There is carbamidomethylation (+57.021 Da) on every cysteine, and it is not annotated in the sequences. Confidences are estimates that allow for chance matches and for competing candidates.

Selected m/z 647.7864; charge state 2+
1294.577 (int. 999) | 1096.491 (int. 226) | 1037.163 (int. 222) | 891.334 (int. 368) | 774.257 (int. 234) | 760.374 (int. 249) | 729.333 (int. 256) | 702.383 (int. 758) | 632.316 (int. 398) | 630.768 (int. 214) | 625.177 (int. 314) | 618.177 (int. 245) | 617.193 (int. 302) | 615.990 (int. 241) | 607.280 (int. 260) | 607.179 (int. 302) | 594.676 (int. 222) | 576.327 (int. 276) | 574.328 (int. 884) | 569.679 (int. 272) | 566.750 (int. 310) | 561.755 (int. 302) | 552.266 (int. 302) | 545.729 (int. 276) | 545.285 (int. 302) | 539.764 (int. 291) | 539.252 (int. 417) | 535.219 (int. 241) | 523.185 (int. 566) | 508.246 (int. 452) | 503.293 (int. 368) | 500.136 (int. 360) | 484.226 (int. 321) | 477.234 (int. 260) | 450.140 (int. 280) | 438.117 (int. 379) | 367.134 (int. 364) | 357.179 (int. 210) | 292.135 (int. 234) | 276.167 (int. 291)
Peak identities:
  276.167 y2
  503.293 y4
  574.328 y5
  702.383 y6
  891.334 b8
  774.257 b7-H2O
Proposed peptide: TNDDM(ox)QAVQTR [0.99]
Mods: oxidation on M5 | Elemental formula: C49H83N17O22S | Calculated mass: 1293.5619 Da | Precursor error: -2.8 ppm | Share of listed intensity explained: 21% | Source protein: Flagellin FljJ (fljJ, P02969) | Stretches of unproven order: T1-M5, T10-R11

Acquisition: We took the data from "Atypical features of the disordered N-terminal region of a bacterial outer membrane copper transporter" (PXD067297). The sample derives from Caulobacter vibrioides NA1000. Recorded for this sample: strain: NA1000; medium: PYE. Digestion enzyme: trypsin. The data come from timsTOF Pro.